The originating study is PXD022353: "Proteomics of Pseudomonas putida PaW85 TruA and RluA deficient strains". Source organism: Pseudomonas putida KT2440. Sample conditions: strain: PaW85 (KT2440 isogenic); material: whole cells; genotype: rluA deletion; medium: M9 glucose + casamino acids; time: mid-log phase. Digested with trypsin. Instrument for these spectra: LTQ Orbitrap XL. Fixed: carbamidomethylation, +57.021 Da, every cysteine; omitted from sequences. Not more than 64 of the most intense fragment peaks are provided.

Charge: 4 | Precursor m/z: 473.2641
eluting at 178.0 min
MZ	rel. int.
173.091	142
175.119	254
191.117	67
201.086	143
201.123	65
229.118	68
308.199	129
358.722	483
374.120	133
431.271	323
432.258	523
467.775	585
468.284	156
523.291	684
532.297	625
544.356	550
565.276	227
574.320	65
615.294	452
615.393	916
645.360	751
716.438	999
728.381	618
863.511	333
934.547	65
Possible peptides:
1) IKDEELVEAFTALQKR (prob. 75%)
2) LKDEELVEAFTALQKR (prob. 25%)
Leucine and isoleucine cannot be told apart here.
Identified fragments (top candidate): int. TA at 173.09 | y1 at 175.12 | int. EA at 201.09 | int. VE-CO at 201.12 | int. VE at 229.12 | y5²⁺ at 308.20 | y6²⁺ at 358.72 | int. DEE at 374.12 | y3 at 431.27 | y7²⁺ at 432.26 | y8²⁺ at 467.78 | y9-H2O²⁺ at 523.29 | y9²⁺ at 532.30 | y4 at 544.36 | b5 at 615.29 | y5 at 615.39 | y6 at 716.44 | b6 at 728.38 | y7 at 863.51 | y8 at 934.55